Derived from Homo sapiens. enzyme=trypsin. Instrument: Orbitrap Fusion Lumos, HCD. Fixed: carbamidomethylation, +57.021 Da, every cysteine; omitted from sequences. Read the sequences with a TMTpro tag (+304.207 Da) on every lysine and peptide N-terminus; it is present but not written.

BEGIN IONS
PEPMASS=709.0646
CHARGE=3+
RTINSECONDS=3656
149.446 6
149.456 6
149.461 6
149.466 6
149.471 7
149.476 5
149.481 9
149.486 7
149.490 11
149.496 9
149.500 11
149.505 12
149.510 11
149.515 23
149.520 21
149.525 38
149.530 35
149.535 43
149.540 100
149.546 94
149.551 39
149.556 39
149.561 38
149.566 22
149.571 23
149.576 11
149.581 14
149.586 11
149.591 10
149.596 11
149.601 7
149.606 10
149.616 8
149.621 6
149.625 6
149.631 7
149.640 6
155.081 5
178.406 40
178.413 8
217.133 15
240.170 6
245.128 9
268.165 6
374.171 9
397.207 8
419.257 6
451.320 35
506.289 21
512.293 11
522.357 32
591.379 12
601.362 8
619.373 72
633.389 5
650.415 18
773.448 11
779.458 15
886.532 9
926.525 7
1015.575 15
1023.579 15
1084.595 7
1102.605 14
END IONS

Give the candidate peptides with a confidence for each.
NSIPGIESPFEQAK, confident

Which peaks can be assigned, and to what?
- y1, 451.32
- y2, 522.36
- y3, 650.42
- y4, 779.46
- y5, 926.53
- y6, 1023.58
- y6++, 512.29
- b1, 419.26
- b2, 506.29
- b3, 619.37
- b5, 773.45
- b6, 886.53
- b7, 1015.58
- b8, 1102.61
- y3-NH3, 633.39
- b3-H2O, 601.36
- b8-H2O, 1084.60
- a3, 591.38
- int IPG, 268.17
- int PFE, 374.17
- int PGIE, 397.21

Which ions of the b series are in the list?
b1, b2, b3, b5, b6, b7 and b8.

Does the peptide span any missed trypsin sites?
No, none.

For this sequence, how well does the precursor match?
Taking 709.0643 as the calculated m/z, the error equals +0.4 ppm.

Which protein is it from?
X-ray repair cross-complementing protein 5 (XRCC5, P13010), residues 22 to 35.